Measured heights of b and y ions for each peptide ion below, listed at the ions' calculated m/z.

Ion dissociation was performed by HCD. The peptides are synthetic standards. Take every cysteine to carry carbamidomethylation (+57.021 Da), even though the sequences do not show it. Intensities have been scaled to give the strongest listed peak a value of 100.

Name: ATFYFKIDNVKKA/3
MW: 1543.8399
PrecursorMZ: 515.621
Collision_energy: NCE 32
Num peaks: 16
173.092 48 b2
218.150 63 y2
280.182 3 y5^2
346.245 21 y3
394.237 4 y7^2
445.313 4 y4
458.285 28 y8^2
531.819 71 y9^2
559.356 13 y5
613.351 100 y10^2
674.383 25 y6
686.885 71 y11^2
737.409 14 y12^2
787.467 37 y7
915.562 26 y8
1062.631 16 y9

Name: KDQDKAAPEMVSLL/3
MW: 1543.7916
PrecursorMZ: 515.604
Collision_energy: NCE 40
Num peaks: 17
132.102 100 y1
244.129 26 b2
245.186 21 y2
372.188 8 b3
379.196 4 b7^2
427.722 4 b8^2
487.215 14 b4
492.243 28 b9^2
557.763 25 b10^2
607.298 3 b11^2
615.310 8 b5
650.814 1 b12^2
686.347 7 b6
757.384 21 b7
854.437 1 b8
983.479 8 b9
1114.520 6 b10

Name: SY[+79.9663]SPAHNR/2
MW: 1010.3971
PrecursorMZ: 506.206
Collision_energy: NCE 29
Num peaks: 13
175.119 21 y1
289.162 17 y2
297.659 19 y5^2
331.069 81 b2
341.175 42 y6^2
418.101 43 b3
426.221 28 y3
462.690 17 y7^2
497.258 6 y4
586.191 4 b5
594.311 100 y5
681.343 74 y6
723.250 6 b6

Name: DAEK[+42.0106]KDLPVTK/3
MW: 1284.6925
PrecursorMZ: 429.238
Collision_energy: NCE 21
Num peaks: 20
147.113 5 y1
187.071 21 b2
222.644 40 y4^2
248.160 14 y2
279.186 3 y5^2
307.661 3 b5^2
316.114 2 b3
347.229 7 y3
365.174 20 b6^2
421.716 7 b7^2
444.282 100 y4
470.243 1 b8^2
485.800 12 y8^2
550.322 77 y9^2
557.366 7 y5
585.840 12 y10^2
614.314 3 b5
672.393 6 y6
729.341 51 b6
842.425 11 b7

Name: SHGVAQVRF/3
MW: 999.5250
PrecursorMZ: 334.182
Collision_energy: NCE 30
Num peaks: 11
166.086 9 y1
225.098 59 b2
226.616 2 b5^2
282.120 100 b3
322.187 34 y2
381.188 62 b4
421.256 63 y3
452.225 23 b5
549.314 19 y4
580.284 3 b6
620.352 3 y5

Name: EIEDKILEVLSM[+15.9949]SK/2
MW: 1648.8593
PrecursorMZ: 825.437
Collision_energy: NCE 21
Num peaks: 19
381.180 14 y3
468.212 86 y4
487.203 14 b4
581.296 71 y5
582.339 43 y10^2
615.298 29 b5
639.852 57 y11^2
680.365 57 y6
704.374 71 y12^2
728.383 71 b6
760.916 43 y13^2
809.407 71 y7
841.467 57 b7
922.491 100 y8
970.509 29 b8
1035.575 71 y9
1069.578 43 b9
1163.670 14 y10
1182.662 71 b10

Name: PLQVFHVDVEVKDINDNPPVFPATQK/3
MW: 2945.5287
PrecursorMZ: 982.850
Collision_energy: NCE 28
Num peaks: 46
147.113 7 y1
211.144 10 b2
275.171 7 y2
339.203 45 b3
376.219 12 y3
438.271 22 b4
444.253 3 y8^2
447.256 3 y4
492.779 25 y9^2
544.309 70 y5
582.806 7 b10^2
585.340 10 b5
691.377 33 y6
722.398 17 b6
753.901 27 b13^2
790.446 2 y7
810.443 10 b14^2
821.467 17 b7
842.439 7 y15^2
867.465 5 b15^2
887.499 37 y8
891.973 5 y16^2
924.978 25 b16^2
936.494 10 b8
956.494 3 y17^2
982.000 22 b17^2
984.551 100 y9
1030.526 7 b18^2
1035.562 12 b9
1063.542 7 y19^2
1098.594 25 y10
1113.076 10 y20^2
1128.587 12 b20^2
1164.605 23 b10
1181.605 10 y21^2
1202.121 10 b21^2
1213.621 10 y11
1255.140 8 y22^2
1263.673 27 b11
1286.166 3 b23^2
1304.674 5 y23^2
1327.664 15 y12
1440.748 7 y13
1506.795 5 b13
1555.775 5 y14
1962.992 3 b17

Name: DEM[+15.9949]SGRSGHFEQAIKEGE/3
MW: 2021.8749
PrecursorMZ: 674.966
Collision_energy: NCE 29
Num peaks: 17
148.060 43 y1
245.077 29 b2
462.219 57 y4
487.193 71 b9^2
560.727 29 b10^2
575.304 29 y5
625.249 57 b11^2
646.341 29 y6
666.315 29 y12^2
689.278 71 b12^2
724.797 100 b13^2
774.399 29 y7
781.339 29 b14^2
816.392 29 y15^2
903.442 29 y8
973.379 29 b9
1050.510 14 y9